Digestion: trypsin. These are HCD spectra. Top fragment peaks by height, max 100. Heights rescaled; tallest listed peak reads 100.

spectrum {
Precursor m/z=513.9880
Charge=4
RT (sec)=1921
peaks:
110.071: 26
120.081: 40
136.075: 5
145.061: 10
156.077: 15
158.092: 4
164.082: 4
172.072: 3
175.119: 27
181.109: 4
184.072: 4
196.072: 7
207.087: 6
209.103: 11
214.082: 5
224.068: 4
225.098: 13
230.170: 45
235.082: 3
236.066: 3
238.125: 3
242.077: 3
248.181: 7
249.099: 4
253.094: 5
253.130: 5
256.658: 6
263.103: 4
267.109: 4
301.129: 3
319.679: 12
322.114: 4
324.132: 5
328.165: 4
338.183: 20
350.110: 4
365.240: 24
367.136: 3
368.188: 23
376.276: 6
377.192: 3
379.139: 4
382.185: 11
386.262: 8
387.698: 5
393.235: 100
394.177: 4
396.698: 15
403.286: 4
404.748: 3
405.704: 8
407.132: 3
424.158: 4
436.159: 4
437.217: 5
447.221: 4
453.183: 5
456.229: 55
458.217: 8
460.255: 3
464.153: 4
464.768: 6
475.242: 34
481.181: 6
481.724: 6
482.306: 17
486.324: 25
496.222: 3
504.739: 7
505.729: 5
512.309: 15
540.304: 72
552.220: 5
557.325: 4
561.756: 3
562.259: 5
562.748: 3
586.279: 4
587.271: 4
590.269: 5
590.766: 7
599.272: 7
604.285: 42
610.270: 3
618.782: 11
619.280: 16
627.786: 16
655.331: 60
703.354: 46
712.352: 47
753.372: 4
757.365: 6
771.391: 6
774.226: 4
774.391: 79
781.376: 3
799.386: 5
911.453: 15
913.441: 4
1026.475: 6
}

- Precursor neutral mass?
  The neutral mass is 2051.923 Da, from (m/z − 1.00728) × 4.

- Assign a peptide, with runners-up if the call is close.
  (+229.16)-YFDGSGGNN(+0.98)HAVEHYR
P(correct): 90%
Could also be: (+229.16)-YFDGSGGN(+0.98)NHAVEHYR, probability 5%
Positional isomers that this scan does not fully resolve.

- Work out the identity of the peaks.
  - y1, 175.119
- y2, 338.183
- y3, 475.242
- y3^2+, 238.125
- y4, 604.285
- y5, 703.354
- y6, 774.391
- y6^2+, 387.698
- y7, 911.453
- y7^2+, 456.229
- y8, 1026.475
- y10^2+, 599.272
- y11^2+, 627.786
- b1, 393.235
- b2, 540.304
- b3, 655.331
- b4, 712.352
- b5, 799.386
- y1-NH3, 158.092
- y3-NH3, 458.217
- y4-H2O, 586.279
- y6-NH3, 757.365
- y7-H2O^2+, 447.221
- y8-H2O^2+, 504.739
- y9-H2O^2+, 561.756
- y10-H2O^2+, 590.269
- y10-NH3^2+, 590.766
- y11-H2O^2+, 618.782
- b5-H2O, 781.376
- a1, 365.240
- a2, 512.309
- a5, 771.391
- GS internal, 145.061
- GN internal, 172.072
- HA-CO internal, 181.109
- HA internal, 209.103
- N(+0.98)H-CO internal, 225.098
- EH-H2O internal, 249.099
- N(+0.98)H internal, 253.094
- FD internal, 263.103
- EH internal, 267.109
- HY internal, 301.129
- N(+0.98)HA internal, 324.132
- NN(+0.98)H internal, 367.136
- GNN(+0.98)H internal, 424.158
- HAVE internal, 437.217
- imm(H), 110.071
- imm(F), 120.081
- imm(Y), 136.075
- tag ion, 230.170
- y11-H2O^2+ iso1, 619.280

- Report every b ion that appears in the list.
  b1, b2, b3, b4 and b5.

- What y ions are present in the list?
  y1, y2, y3, y4, y5, y6, y7, y8, y10 and y11.